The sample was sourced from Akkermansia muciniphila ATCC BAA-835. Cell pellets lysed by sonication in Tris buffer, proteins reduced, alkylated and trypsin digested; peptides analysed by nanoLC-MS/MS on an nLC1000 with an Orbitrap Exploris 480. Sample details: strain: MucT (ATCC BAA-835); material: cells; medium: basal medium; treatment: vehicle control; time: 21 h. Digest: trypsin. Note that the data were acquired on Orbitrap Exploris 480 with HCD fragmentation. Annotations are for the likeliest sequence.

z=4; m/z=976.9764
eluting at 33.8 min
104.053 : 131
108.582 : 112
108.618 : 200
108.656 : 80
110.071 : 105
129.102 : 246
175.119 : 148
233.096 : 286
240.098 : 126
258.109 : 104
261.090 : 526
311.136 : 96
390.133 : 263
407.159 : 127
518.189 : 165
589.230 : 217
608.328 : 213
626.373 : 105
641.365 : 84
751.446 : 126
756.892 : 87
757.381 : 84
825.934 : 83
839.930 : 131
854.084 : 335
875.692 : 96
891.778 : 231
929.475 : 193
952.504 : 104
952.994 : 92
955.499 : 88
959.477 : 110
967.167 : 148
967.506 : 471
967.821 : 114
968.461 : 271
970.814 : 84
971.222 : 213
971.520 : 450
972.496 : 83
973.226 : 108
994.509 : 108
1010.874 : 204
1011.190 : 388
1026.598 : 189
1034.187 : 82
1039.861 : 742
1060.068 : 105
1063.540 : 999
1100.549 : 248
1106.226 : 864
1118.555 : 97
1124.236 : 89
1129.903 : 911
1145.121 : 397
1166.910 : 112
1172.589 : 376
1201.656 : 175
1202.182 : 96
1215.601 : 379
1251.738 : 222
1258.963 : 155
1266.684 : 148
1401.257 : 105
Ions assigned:
m/z 175.119: y1
m/z 608.328: y4
m/z 854.084: y21^3
m/z 891.778: y22^3
m/z 929.475: y23^3
m/z 967.167: y24^3
m/z 1039.861: y26^3
m/z 1063.540: y27^3
m/z 1106.226: y28^3
m/z 1129.903: y29^3
m/z 1172.589: y30^3
m/z 1215.601: y31^3
m/z 261.090: b2
m/z 390.133: b3
m/z 518.189: b4
m/z 589.230: b5
m/z 233.096: a2
m/z 240.098: EQ-H2O internal
m/z 258.109: EQ internal
m/z 104.053: Imm-M
m/z 967.506: y24^3 M+1
Sequence: MEEQAQASMLLLGQARQQYSEGKYQEALDNYRR
Confidence: good
Elemental formula: C165H262N50O56S2 | Calculated monoisotopic mass: 3903.8632 Da | Share of listed intensity explained: 55% | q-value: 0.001 | Protein: Type II and III secretion system protein (Amuc_1638, B2UM14) | Protein positions: 37-69 | Species: Akkermansia muciniphila | Measured neutral mass: 3903.876 Da | Order not fixed by the main ion series: M1-E2, S8-M9, G13-D29, N30-R32